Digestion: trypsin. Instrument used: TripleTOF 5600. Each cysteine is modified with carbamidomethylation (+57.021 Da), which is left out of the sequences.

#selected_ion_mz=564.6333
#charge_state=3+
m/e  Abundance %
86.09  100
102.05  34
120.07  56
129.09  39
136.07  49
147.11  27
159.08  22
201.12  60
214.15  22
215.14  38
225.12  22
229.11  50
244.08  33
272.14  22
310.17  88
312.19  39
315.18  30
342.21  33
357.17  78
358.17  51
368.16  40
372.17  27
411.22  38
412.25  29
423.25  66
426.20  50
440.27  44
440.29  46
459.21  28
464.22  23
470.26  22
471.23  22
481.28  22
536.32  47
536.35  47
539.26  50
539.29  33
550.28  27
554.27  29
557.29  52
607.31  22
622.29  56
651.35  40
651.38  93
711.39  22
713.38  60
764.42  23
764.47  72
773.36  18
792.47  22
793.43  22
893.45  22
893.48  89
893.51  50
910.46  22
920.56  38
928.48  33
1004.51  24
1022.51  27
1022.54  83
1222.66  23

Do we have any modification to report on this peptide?
Nope.

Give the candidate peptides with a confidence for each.
IDQISIEELDIIYK (99%)

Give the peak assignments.
a2	201.12
y2	310.17
int. LDI	342.21
b3	357.17
int. SIEE	459.21
b4	470.26
y4	536.35
b5-H2O	539.29
b5	557.29
y5	651.38
y6	764.47
y7	893.51
b8-H2O	910.46
b8	928.48
y8-H2O	1004.51
y8	1022.54
y10	1222.66

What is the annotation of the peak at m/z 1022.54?
Ion y8 is the peak at m/z 1022.54: the last 8 residues (EELDIIYK), charge 1+.